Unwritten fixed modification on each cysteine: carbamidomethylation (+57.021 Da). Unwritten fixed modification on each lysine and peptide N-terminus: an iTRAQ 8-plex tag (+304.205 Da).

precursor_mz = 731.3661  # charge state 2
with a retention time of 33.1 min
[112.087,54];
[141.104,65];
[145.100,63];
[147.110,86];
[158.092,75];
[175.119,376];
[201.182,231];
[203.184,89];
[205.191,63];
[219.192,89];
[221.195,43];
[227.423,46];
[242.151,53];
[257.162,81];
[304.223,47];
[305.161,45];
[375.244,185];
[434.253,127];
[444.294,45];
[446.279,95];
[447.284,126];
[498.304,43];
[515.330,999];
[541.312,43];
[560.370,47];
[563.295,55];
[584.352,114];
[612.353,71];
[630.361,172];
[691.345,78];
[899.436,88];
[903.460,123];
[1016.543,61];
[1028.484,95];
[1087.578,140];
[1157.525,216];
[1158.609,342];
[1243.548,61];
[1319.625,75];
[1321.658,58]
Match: EEQFNSTFR
How sure: confident, 99%
Other contenders: none in contention
Molecular formula: C57[13C]7H96N17[15N]O21
Intensity explained: 20%
Backbone bonds with an ion: 4 of 8
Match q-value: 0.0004
Order not shown by the fragments: F4-F8
Fragment ions:
  175.12 y(1)
  434.25 b(1)
  1028.48 y(8)
  899.44 y(7)
  691.35 b(3)
  158.09 y(1)-17
  563.30 b(2)
  112.09 imm R-17
  305.16 y(2)-17

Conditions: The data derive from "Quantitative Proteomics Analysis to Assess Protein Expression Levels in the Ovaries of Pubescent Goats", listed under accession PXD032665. Sampled organism(s): Capra hircus. Experimental condition: strain: Anhui white goat; material: ovary; itraq mix: prepubertal and pubertal ovaries. The sample was digested using trypsin. The peptides were measured on Q Exactive HF.